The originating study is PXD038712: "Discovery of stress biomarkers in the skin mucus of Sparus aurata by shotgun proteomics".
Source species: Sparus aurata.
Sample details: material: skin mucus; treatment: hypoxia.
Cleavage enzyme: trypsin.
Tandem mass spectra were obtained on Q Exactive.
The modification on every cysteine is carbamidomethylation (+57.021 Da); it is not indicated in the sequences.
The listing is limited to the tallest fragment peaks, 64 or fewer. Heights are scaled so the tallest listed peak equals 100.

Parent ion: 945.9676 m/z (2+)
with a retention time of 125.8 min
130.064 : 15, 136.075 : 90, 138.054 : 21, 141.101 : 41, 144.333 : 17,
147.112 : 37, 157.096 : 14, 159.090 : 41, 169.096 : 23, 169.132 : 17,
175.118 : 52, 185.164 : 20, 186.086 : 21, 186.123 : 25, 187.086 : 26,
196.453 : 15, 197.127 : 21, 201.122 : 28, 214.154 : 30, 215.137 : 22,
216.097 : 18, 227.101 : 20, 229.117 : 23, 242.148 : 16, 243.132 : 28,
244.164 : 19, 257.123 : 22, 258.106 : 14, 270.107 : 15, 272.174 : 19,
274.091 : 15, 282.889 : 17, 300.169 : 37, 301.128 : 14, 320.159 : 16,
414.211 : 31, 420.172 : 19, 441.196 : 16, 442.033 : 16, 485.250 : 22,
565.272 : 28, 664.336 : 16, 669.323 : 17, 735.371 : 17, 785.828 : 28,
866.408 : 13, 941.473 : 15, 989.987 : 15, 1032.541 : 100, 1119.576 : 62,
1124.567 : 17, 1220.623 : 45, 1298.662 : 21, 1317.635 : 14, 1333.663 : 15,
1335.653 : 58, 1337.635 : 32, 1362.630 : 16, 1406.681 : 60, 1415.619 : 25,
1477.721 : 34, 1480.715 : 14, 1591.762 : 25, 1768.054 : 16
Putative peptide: LWNAADTSPSLAVFNER (secure)
Error: -3.5 ppm | Bonds covered: 11 of 16 | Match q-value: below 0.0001 | Source protein: Striatin (strn, A0A671VTP7) | Residues: 616-632 | Residues the ladder does not order: L1-W2, P9-L11, F14-E16
Ion assignments:
y9 1032.541
y10 1119.576
y13 1406.681
y12 1335.653
y1 175.118
y11 1220.623
immonium W 159.090
b2 300.169
y14 1477.721
b3 414.211
y4 565.272
y15 1591.762
NAA internal 257.123
b4 485.250
a2 272.174
y6 735.371
y5 664.336
y12-18 1317.635
AAD internal 258.106